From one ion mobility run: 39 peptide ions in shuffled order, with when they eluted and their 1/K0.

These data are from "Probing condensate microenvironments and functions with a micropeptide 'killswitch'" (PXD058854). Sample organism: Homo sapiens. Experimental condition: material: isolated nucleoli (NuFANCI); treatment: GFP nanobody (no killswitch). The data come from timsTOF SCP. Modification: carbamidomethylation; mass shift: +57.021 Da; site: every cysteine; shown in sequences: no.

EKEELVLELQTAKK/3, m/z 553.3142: 28.7 min, 1/K0 0.833
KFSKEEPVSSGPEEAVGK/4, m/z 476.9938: 16.1 min, 1/K0 0.801
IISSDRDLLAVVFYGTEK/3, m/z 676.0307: 53.0 min, 1/K0 0.931
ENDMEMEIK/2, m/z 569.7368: 23.8 min, 1/K0 0.862
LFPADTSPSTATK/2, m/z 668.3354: 24.5 min, 1/K0 0.941
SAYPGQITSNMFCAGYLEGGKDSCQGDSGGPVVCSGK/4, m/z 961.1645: 42.0 min, 1/K0 1.111
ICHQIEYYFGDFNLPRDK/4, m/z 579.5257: 42.4 min, 1/K0 0.842
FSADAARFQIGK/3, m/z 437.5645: 29.0 min, 1/K0 0.764
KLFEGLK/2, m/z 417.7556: 23.3 min, 1/K0 0.772
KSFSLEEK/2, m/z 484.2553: 15.8 min, 1/K0 0.834
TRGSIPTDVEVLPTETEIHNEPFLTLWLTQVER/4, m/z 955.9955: 60.9 min, 1/K0 0.960
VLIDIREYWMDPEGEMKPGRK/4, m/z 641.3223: 44.7 min, 1/K0 0.844
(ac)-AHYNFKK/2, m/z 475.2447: 13.8 min, 1/K0 0.806
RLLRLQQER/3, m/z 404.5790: 14.6 min, 1/K0 0.743
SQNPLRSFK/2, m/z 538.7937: 19.2 min, 1/K0 0.896
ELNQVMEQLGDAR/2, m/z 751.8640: 36.8 min, 1/K0 1.000
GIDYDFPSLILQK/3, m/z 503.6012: 52.3 min, 1/K0 0.791
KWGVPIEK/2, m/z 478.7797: 24.2 min, 1/K0 0.807
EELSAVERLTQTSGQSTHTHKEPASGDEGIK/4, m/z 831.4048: 26.3 min, 1/K0 1.001
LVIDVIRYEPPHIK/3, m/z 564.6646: 40.3 min, 1/K0 0.827
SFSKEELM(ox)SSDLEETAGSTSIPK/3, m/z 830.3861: 36.9 min, 1/K0 1.058
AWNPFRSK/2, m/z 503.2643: 26.5 min, 1/K0 0.821
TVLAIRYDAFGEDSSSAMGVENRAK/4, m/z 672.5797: 38.2 min, 1/K0 0.938
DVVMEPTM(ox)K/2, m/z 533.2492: 25.3 min, 1/K0 0.818
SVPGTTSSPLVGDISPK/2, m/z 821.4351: 34.7 min, 1/K0 1.035
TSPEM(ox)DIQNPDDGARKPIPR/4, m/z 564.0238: 23.0 min, 1/K0 0.827
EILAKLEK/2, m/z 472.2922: 21.0 min, 1/K0 0.847
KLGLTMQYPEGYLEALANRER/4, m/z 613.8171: 46.5 min, 1/K0 0.879
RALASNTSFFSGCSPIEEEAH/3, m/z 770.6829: 37.0 min, 1/K0 0.910
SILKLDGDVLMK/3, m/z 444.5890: 40.0 min, 1/K0 0.777
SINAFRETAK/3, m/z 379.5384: 16.1 min, 1/K0 0.726
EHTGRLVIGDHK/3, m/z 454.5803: 12.1 min, 1/K0 0.746
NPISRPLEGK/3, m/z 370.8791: 15.7 min, 1/K0 0.722
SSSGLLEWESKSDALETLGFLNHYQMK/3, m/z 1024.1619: 54.2 min, 1/K0 1.204
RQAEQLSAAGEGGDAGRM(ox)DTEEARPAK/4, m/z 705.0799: 15.9 min, 1/K0 0.941
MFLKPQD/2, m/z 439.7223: 23.8 min, 1/K0 0.821
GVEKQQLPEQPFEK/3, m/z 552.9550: 24.4 min, 1/K0 0.777
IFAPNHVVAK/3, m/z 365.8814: 19.9 min, 1/K0 0.699
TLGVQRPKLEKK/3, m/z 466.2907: 13.7 min, 1/K0 0.753